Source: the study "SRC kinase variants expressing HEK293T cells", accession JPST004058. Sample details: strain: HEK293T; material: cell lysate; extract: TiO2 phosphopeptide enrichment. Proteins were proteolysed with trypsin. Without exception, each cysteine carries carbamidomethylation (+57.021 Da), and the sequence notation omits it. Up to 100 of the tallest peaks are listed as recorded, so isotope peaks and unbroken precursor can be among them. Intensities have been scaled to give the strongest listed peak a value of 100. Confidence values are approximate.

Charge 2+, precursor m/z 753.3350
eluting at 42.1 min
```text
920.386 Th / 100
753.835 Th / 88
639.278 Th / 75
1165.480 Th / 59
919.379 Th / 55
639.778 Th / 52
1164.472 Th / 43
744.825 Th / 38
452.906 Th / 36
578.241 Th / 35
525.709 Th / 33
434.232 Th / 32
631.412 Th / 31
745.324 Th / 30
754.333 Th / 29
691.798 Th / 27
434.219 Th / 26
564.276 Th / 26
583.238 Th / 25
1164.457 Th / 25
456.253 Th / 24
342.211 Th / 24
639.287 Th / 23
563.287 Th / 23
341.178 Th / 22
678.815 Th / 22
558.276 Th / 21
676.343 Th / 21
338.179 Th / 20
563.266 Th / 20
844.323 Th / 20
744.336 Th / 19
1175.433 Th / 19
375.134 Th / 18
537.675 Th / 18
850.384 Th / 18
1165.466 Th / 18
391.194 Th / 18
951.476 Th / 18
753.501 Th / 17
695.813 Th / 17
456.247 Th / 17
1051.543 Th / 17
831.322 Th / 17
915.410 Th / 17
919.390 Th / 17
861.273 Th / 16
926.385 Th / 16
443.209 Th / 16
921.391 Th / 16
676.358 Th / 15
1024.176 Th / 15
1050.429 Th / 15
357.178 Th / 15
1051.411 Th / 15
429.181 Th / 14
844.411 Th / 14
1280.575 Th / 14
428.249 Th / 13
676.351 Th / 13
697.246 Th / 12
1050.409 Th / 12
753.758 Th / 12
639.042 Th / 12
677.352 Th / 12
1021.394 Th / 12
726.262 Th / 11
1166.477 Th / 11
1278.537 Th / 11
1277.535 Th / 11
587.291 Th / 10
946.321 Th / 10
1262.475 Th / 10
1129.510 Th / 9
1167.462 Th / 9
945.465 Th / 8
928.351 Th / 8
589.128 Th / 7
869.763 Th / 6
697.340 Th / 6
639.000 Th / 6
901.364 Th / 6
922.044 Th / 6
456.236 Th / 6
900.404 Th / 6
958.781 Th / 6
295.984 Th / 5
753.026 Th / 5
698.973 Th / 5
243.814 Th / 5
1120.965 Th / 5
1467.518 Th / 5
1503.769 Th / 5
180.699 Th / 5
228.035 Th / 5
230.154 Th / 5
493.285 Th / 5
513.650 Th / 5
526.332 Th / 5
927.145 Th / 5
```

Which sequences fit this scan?
#1 DLLNMY(ph)IETEGK | secure, 99%

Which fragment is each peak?
428.249,a4
434.219,y4
456.247,b4
525.709,y8^2
563.266,y5
587.291,b5
639.278,y10^2
639.778,y10^2 13C
676.351,y6
695.813,y11^2
744.336,prec-18^2
744.825,prec-17^2
745.324,prec-17^2 13C
901.364,y7-18
919.379,y7
926.385,b7-17
1050.429,y8
1164.457,y9
1165.466,y9 13C
1166.477,y9 13C2
1277.535,y10
1278.537,y10 13C

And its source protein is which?
Heat shock protein 105 kDa (HSPH1, Q92598), residues 609 to 620.